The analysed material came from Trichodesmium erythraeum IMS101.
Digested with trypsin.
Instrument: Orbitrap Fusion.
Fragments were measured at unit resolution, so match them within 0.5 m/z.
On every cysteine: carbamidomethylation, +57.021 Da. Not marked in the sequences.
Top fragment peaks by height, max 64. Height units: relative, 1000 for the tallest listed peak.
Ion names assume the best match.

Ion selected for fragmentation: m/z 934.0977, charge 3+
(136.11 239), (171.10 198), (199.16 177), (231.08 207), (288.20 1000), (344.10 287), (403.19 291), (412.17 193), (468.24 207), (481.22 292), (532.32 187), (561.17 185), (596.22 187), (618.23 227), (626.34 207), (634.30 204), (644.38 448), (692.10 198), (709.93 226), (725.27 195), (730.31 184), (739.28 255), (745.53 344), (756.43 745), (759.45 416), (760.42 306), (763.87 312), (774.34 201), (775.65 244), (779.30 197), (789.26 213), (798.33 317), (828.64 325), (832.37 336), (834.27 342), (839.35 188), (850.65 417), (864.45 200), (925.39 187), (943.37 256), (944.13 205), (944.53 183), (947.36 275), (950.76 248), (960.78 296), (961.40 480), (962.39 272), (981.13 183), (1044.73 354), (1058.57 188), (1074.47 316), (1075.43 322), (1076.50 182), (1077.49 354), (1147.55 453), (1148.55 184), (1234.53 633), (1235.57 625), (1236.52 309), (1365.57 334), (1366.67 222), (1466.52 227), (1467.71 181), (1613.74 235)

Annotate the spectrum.
288.20	y2 +LR
403.19	y3 +D
644.38	y5 +IK
759.45	y6 +D
1076.50	y9 +DSD
1147.55	y10 +A
1234.53	y11 +S
1365.57	y12 +M
1466.52	y13 +T
1613.74	y14 +M(ox)
828.64	y22+++
171.10	b2 +IG
561.17	b5 +M(ox)DQ
1074.47	b10
626.34	y5-H2O
1058.57	y9-H2O
832.37	a8
481.22	y8++ or b9++
943.37	b9-H2O or y8-H2O
961.40	b9 or y8
1148.55	y10 iso1
1366.67	y12 iso1
1467.71	y13 iso1

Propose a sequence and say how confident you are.
IGM(ox)DQNANTIIM(ox)TMSADSDDIKDLR
Confidence: 95%

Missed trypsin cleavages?
The missed-cleavage count is 1, with no cut after K22.

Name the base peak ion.
m/z 288.20: y2, the last 2 residues (LR), charge 1+.

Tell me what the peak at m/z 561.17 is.
m/z 561.17 corresponds to b5, i.e. the first 5 residues (IGMDQ), charge 1+.